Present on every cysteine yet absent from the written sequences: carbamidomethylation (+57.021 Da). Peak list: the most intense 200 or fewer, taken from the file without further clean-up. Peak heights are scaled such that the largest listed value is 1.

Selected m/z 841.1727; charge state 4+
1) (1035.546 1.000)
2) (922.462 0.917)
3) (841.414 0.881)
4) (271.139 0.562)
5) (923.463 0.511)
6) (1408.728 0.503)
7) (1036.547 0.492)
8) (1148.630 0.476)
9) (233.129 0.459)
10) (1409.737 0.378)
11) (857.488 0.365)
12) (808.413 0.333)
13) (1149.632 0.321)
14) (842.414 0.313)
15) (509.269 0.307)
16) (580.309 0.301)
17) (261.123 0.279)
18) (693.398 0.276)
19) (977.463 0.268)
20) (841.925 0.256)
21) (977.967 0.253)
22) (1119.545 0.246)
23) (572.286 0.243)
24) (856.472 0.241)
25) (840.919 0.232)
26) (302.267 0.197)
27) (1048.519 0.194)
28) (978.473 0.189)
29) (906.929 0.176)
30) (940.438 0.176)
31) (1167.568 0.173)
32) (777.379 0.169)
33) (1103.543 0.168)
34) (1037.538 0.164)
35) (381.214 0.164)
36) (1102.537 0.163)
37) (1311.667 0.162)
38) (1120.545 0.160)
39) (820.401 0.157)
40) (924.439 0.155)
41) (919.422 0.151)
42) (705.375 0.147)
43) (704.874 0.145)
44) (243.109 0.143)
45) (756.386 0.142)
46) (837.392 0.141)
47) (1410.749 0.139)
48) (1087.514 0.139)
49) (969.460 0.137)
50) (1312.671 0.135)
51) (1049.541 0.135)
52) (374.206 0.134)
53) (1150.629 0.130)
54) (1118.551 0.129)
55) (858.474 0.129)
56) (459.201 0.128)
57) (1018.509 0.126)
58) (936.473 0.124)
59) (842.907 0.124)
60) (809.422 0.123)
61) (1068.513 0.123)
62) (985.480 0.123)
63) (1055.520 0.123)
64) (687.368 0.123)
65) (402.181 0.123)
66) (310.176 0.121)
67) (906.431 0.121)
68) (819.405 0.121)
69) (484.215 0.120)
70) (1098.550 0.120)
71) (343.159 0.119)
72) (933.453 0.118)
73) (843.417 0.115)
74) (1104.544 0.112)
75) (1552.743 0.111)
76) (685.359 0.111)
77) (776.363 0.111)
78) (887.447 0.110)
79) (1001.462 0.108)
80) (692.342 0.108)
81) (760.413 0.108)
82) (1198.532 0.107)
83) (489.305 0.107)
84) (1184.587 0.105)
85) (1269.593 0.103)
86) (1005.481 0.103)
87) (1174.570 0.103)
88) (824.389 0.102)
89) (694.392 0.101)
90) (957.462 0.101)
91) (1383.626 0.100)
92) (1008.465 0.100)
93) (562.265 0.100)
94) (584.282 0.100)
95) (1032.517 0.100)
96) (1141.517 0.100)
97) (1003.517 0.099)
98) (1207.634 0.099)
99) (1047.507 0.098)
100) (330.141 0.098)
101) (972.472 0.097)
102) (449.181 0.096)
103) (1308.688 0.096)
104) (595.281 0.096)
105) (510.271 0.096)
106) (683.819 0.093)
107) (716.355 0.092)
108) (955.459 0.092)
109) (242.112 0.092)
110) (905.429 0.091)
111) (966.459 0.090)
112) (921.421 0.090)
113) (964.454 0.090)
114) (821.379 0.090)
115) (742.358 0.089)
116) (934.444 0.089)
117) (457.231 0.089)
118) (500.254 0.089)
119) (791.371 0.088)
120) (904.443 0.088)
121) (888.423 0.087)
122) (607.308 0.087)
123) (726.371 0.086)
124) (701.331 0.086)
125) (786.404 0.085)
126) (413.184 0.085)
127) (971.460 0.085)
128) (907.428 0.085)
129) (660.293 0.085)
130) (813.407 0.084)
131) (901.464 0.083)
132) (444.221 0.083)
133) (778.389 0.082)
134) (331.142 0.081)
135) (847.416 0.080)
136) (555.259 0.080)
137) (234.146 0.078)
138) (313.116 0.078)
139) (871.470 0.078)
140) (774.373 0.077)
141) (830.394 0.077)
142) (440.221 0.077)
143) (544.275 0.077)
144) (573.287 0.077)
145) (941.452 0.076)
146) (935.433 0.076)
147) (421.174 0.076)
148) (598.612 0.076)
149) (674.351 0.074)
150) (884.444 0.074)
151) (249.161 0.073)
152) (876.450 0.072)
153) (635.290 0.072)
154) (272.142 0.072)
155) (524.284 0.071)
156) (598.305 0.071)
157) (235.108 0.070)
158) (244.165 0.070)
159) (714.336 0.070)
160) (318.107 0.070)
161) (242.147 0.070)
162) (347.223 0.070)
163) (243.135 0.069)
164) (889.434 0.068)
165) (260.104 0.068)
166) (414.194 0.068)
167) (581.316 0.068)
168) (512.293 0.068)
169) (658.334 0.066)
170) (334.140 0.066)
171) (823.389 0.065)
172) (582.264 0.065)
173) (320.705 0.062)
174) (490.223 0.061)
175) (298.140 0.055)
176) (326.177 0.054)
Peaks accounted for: 271.139: b3, 272.142: b3 M+1, 310.176: y2, 330.141: internal SNQ, 331.142: internal AQM, 343.159: internal IND, 374.206: internal PYI, 381.214: y3, 402.181: b4, 459.201: b5, 509.269: y5, 510.271: y5 M+1, 555.259: b6-NH3, 572.286: b6, 573.287: b6 M+1, 580.309: y6, 581.316: y6 M+1, 683.819: b13-NH3 2+, 693.398: y7, 704.874: y13 2+, 705.375: y13 2+ M+1, 808.413: y8, 809.422: y8 M+1, 847.416: b16-H2O 2+, 887.447: b9, 904.443: y9-H2O, 905.429: y9-NH3, 922.462: y9, 923.463: y9 M+1, 977.463: b18 2+, 977.967: b18 2+ M+1, 978.473: b18 2+ M+2, 1001.462: b10-NH3, 1018.509: y10-NH3, 1035.546: y10, 1036.547: y10 M+1, 1148.630: y11, 1149.632: y11 M+1, 1150.629: y11 M+2
First choice: AAQMGILAMMVHEQLSNQPYIINDLAGAAYK
Est. probability: 99%
Modifications: none; Precursor mass error: -1.5 ppm; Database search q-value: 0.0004; Stretches of unproven order: A1-Q3, L7-M9, M10-Q18, P19-Y20, G27-A28, Y30-K31

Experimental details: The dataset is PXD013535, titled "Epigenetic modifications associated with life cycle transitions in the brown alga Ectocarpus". Organism: Ectocarpus siliculosus. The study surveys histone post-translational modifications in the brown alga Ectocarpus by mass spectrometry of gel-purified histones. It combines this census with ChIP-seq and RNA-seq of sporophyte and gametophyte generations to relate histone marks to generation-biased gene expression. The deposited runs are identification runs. Enzyme: trypsin. Tandem mass spectra were obtained on Q Exactive HF-X by means of HCD fragmentation.